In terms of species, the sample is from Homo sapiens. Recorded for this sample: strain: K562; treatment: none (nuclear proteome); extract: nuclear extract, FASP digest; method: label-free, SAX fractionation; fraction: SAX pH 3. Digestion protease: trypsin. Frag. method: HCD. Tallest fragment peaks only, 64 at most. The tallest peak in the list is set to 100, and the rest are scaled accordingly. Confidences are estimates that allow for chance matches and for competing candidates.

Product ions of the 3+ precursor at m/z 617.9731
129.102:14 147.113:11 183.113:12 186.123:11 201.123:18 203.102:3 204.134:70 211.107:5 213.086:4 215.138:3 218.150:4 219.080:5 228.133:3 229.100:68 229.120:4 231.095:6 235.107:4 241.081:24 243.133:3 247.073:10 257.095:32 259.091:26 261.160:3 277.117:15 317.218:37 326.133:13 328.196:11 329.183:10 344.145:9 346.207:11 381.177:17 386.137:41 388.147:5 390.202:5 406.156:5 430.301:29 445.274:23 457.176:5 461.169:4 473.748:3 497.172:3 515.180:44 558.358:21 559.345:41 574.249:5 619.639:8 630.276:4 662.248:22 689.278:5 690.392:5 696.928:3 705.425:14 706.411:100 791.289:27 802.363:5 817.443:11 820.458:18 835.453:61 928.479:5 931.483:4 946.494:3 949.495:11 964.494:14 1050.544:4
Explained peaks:
- y1 +K, 147.113
- y2 +A, 218.150
- y3 +Q, 346.207
- y4 +V, 445.274
- y5 +L, 558.358
- y6 +F, 705.425
- y7 +D, 820.458
- y8 +E, 949.495
- y9 +T, 1050.544
- b2 +EV, 229.120
- b3 +D, 344.145
- b5 +MV, 574.249
- b6 +D, 689.278
- b7 +I, 802.363
- y1-18, 129.102
- y3-18, 328.196
- y3-17, 329.183
- y8-18, 931.483
- b2-18, 211.107
- b3-18, 326.133
- b4-18, 457.176
- a2, 201.123
Leading candidate: EVDMVDITEDFLVQAK
Probability: 0.99
Molecular formula: C81H130N18O29S
Calculated mass: 1850.8972 Da
Mass error: +0.2 ppm
Intensity explained: 22%
Bonds covered: 13 of 15
Protein match: N-terminal Xaa-Pro-Lys N-methyltransferase 1 (NTMT1, Q9BV86)
Taxon: Homo sapiens